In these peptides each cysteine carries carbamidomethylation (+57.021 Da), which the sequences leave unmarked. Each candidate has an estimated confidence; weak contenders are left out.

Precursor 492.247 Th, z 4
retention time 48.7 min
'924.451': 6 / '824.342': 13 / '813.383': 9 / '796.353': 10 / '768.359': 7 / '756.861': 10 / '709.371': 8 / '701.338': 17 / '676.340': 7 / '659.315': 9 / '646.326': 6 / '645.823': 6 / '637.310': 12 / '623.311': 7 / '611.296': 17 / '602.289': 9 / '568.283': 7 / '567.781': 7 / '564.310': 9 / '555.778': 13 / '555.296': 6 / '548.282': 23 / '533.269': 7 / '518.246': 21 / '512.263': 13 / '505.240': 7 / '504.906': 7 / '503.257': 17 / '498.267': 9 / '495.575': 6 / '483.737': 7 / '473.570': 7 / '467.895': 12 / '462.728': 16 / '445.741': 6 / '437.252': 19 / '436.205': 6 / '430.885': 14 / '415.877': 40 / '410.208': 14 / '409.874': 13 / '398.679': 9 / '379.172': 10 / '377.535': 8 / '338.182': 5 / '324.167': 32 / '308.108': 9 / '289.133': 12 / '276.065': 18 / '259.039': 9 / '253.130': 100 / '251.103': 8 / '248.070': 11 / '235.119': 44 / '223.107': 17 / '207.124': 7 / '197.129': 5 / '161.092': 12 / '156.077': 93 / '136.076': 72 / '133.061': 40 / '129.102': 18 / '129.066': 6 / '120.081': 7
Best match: DCHGRGLKVSYQQIAPH [99%]
PTMs: only the fixed ones; Chemical formula: C84H132N28O25S; Calculated mass: 1964.9639 Da; Protein match: DnaJ homolog subfamily A member 2-like (LOC113501015, A0A7E5WAV9); Protein's organism: Trichoplusia ni; Specificity: one end was not made by the enzyme
Fragment matches:
imm(Y): 136.076
y1: 156.077
int(SY-CO): 223.107
y2-H2O: 235.119
a2: 248.070
int(SY): 251.103
y2: 253.130
b2: 276.065
y3: 324.167
b7^2+: 398.679
y4: 437.252
b8^2+: 462.728
b12^3+: 467.895
b9-H2O^2+: 503.257
b9^2+: 512.263
int(YQQI): 533.269
b10^2+: 555.778
y15^3+: 564.310
b11^2+: 637.310
y6-NH3: 676.340
b12^2+: 701.338
b13-NH3^2+: 756.861
a7: 768.359
b7: 796.353
b8: 924.451

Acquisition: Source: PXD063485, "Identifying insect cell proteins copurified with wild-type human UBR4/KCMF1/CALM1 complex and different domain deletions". Source organism: Trichoplusia ni. The sample: strain: High Five cells; material: purified recombinant human UBR4/KCMF1/CALM1 complex with copurified insect proteins; extract: HisTrap affinity and size-exclusion purification. Peptides were generated by digestion with Asp-N. Fragmentation: HCD; instrument: Orbitrap Exploris 480.